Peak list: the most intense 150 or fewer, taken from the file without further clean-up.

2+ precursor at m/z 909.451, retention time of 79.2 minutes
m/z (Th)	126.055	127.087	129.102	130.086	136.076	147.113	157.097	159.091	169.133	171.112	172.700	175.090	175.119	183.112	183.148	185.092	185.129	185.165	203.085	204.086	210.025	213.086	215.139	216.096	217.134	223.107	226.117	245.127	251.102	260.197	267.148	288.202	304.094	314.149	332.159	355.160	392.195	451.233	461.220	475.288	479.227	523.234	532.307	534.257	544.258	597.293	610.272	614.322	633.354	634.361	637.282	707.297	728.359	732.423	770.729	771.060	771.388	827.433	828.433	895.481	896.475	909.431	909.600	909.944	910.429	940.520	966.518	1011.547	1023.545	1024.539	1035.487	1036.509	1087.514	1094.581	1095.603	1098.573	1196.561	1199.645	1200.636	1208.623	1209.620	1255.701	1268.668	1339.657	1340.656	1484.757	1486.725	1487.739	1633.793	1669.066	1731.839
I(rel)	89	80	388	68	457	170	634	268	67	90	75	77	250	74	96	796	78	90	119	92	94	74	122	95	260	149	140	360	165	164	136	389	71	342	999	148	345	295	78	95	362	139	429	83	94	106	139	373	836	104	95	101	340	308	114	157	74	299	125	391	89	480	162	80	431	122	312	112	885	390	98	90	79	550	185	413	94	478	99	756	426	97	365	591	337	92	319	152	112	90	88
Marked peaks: 147.113 (y1 +K) | 260.197 (y2 +L) | 475.288 (y4 +SQ) | 532.307 (y5 +G) | 633.354 (y6 +T) | 732.423 (y7 +V) | 895.481 (y8 +Y) | 966.518 (y9 +A) | 1023.545 (y10 +G) | 1094.581 (y11 +A) | 1208.623 (y12 +N) | 1339.657 (y13 +M) | 1486.725 (y14 +F) | 1633.793 (y15 +F) | 185.092 (b2 +SP) | 332.159 (b3 +F) | 479.227 (b4 +F) | 610.272 (b5 +M) | 129.102 (y1-H2O) | 130.086 (y1-NH3) | 314.149 (b3-H2O) | 461.220 (b4-H2O) | 157.097 (a2) | 451.233 (a4) | 216.096 (int(SQ)) | 217.134 (int(PF-CO)) | 245.127 (int(PF)) | 392.195 (int(PFF)) | 523.234 (int(PFFM)) | 637.282 (int(PFFMN)) | 136.076 (imm Y) | 634.361 (y6 iso1) | 1209.620 (y12 iso1) | 1340.656 (y13 iso1) | 1487.739 (y14 iso1)
Sequences that fit: {"SPFFMNAGAYVTGSQLK": "99%"}
Modifications: none

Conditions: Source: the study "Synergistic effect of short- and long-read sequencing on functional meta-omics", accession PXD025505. Experimental condition: organism: human gut metagenome; material: feces; clinical group: healthy; extract: protein fraction from sequential DNA/RNA/protein extraction, in-gel tryptic digest. Digestion was done with trypsin. The measurements were made on Q Exactive HF.